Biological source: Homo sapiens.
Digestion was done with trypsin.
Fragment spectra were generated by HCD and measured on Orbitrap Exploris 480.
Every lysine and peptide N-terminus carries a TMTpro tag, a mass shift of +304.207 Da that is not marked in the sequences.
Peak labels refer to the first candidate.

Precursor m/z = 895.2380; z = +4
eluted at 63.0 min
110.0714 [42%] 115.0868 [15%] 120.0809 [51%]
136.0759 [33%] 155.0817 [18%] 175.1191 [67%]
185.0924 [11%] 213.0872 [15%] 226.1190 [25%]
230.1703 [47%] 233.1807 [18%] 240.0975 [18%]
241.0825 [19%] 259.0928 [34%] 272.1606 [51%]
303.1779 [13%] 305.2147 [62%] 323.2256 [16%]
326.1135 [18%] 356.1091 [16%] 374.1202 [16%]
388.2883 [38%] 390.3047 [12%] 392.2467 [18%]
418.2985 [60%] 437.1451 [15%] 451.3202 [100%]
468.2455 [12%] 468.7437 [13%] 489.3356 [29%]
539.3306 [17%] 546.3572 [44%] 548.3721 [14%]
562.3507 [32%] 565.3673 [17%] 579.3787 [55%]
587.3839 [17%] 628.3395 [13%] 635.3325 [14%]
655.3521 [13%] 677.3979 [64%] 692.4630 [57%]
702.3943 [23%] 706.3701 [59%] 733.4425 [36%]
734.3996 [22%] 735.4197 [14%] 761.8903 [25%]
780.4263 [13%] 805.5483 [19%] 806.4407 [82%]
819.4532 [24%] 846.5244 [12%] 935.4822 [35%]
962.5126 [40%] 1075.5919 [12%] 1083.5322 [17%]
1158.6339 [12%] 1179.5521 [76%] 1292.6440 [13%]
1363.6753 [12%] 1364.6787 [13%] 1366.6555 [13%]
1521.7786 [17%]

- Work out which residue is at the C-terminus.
  Lysine (K)

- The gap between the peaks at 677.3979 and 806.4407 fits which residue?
  Gap of 129.0428 observed, consistent with residue mass 129.0426 for glutamate (E).

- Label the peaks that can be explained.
  451.3202 y1 | 579.3787 y2 | 692.4630 y3 | 805.5483 y4 | 418.2985 b1 | 489.3356 b2 | 546.3572 b3 | 677.3979 b4 | 806.4407 b5 | 935.4822 b6 | 1179.5521 b8 | 1292.6440 b9 | 1363.6753 b10 | 562.3507 y2-NH3 | 390.3047 a1 | 241.0825 internal EE-H2O | 259.0928 internal EE | 356.1091 internal EED-H2O | 374.1202 internal EED | 819.4532 internal KEEQ | 120.0809 Imm-F | 305.2147 tag ion | 1364.6787 b10 isotope

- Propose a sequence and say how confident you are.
  LAGMEEEDLAFSTKEEQQQLLQK
Reliability: 0.99
Close rivals: none in contention

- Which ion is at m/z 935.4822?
  The signal at m/z 935.4822 corresponds to b6, namely the first 6 residues (LAGMEE), charge 1+.

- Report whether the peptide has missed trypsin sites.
  The peptide has 1, after K14.

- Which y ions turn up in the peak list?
  y1, y2, y3 and y4.